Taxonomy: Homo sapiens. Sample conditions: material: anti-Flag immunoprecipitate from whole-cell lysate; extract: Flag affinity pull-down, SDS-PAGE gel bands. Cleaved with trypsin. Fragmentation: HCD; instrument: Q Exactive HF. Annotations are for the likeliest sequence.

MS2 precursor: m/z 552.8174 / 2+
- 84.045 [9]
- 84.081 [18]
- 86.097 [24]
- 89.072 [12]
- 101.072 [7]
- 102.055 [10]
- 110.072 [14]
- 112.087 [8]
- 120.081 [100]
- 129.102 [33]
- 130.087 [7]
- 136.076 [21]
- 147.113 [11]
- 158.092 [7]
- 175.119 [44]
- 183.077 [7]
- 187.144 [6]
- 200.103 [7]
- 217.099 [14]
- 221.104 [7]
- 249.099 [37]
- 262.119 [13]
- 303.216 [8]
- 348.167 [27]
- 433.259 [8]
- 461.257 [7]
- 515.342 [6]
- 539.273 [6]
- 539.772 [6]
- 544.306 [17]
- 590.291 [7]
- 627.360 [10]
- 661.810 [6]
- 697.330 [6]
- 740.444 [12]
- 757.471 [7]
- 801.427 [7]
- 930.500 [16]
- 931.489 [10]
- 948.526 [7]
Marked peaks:
ion	m/z
a1	84.045
L/I immonium	86.097
E immonium	102.055
H immonium	110.072
R-17 immonium	112.087
y1-17	158.092
y1	175.119
a2	221.104
b2	249.099
b3	348.167
a4	433.259
b4	461.257
y4	515.342
prec-17^2	544.306
b5	590.291
y5-17	627.360
y6-17	740.444
y6	757.471
Peptide: [Glu->pyro-Glu]-EHVIEALRR
Posterior probability: 0.60
Close rivals: n/a
Measured neutral mass: 1103.620 Da